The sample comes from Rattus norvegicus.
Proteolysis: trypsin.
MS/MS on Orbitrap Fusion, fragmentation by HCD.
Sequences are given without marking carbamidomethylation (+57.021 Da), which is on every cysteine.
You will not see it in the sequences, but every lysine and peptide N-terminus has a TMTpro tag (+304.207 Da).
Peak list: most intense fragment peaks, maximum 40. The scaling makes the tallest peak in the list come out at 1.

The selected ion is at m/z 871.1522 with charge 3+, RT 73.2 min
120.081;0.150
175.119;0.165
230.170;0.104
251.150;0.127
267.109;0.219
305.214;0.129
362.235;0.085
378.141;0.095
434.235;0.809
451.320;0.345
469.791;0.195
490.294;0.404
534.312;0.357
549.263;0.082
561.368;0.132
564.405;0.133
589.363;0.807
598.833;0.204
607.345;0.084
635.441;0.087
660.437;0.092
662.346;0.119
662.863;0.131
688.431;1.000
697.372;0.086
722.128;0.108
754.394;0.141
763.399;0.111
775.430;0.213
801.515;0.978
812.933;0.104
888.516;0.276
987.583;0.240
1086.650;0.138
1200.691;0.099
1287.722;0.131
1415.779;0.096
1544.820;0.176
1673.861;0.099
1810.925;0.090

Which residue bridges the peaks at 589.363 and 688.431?
The step is 99.068; valine (V) has residue mass 99.068 and matches it.

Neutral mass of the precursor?
It comes to 2610.435 Da, via (m/z − 1.00728) × 3.

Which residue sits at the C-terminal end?
Arginine, symbol R.

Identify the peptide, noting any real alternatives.
1. GQVVLHEEQSNVVLLLDTTGR (prob. 0.99)

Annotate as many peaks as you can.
{"175.119": "y1", "251.150": "internal LH", "267.109": "internal HE", "305.214": "intact tag", "362.235": "b1", "434.235": "y4", "469.791": "b6++", "490.294": "b2", "534.312": "b7++", "549.263": "y5", "561.368": "a3", "589.363": "b3", "598.833": "b8++", "660.437": "a4", "662.346": "y6", "662.863": "b9++", "688.431": "b4", "697.372": "b10-H2O++", "754.394": "b11-H2O++", "763.399": "b11++", "775.430": "y7", "801.515": "b5", "812.933": "b12++", "888.516": "y8", "987.583": "y9", "1086.650": "y10", "1200.691": "y11", "1287.722": "y12", "1415.779": "y13", "1544.820": "y14", "1673.861": "y15", "1810.925": "y16"}

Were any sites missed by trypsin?
Missed sites: 0.